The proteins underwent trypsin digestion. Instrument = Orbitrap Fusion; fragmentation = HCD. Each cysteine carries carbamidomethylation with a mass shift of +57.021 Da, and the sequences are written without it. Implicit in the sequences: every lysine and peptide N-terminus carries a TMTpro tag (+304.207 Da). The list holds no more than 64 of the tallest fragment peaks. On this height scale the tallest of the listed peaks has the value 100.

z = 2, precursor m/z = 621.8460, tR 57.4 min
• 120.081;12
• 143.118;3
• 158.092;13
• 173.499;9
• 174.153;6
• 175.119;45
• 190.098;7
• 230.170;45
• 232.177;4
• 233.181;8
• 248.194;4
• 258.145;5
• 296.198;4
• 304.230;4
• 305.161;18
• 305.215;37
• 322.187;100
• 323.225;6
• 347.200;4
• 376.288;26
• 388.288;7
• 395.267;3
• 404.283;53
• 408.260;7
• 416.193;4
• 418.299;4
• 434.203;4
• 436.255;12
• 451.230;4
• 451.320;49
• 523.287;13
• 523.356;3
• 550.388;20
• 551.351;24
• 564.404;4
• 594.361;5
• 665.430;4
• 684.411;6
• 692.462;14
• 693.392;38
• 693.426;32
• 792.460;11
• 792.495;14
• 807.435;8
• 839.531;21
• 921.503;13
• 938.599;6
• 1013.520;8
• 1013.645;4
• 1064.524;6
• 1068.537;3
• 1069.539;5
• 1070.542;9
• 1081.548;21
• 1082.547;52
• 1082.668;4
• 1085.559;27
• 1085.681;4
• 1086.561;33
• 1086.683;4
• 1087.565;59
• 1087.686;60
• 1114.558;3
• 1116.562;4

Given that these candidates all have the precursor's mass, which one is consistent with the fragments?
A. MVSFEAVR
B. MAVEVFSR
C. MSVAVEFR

C.

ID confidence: 0.99
Identified fragments: 175.119 is y1 | 322.187 is y2 | 451.230 is y3 | 807.435 is y7 | 436.255 is b1 | 523.287 is b2 | 693.392 is b4 | 792.460 is b5 | 921.503 is b6 | 158.092 is y1-NH3 | 305.161 is y2-NH3 | 434.203 is y3-NH3 | 408.260 is a1 | 594.361 is a3 | 258.145 is internal-SVA | 120.081 is F immonium | 305.215 is intact tag